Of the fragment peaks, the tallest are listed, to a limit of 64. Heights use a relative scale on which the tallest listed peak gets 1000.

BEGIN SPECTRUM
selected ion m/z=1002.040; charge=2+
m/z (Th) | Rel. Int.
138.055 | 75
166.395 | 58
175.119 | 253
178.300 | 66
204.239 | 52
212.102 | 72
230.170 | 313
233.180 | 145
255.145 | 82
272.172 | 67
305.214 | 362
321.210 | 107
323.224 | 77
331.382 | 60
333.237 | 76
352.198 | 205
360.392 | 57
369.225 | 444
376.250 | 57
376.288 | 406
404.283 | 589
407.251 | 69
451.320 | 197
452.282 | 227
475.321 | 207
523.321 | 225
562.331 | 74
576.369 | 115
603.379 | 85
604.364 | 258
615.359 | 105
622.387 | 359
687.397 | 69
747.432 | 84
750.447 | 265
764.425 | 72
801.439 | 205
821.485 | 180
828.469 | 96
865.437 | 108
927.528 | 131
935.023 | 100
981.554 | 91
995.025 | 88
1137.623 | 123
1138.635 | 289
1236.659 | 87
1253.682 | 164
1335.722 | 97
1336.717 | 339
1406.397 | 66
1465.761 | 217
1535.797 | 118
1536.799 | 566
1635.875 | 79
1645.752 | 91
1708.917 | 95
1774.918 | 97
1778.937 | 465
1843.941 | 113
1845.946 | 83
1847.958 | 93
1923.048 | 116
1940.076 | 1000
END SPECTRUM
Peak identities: [(175.12, "y1 +R"), (272.17, "y2 +P"), (369.23, "y3 +P"), (615.36, "y5 +FV"), (828.47, "y7 +NV"), (1138.64, "y10 +PNV"), (404.28, "b1 +[+304.2071]-V"), (475.32, "b2 +A"), (604.36, "b3 +E"), (865.44, "b5 +M[+15.9949]N"), (1535.80, "b11"), (255.15, "y2-NH3"), (352.20, "y3-NH3"), (1335.72, "y12-CH4SO"), (687.40, "b4-CH4SO"), (801.44, "b5-CH4SO"), (376.29, "a1"), (576.37, "a3"), (305.21, "intact tag")]
Rank 1: [+304.2071]-VAEM[+15.9949]NPNVNVFVPPR, high, 99%
Calculated mass: 2002.0631 Da; Share of listed intensity explained: 36%; Bonds covered: 10 of 14; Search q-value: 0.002; Precursor neutral mass: 2002.065 Da

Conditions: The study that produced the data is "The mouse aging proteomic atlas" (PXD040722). Sample origin: Mus musculus. Experimental condition: strain: C57BL/6J; genotype: wild type; mixed in run: ages 6, 15, 24 and 30 months. Proteins were digested with trypsin. Mass spectrometer used: Orbitrap Fusion Lumos.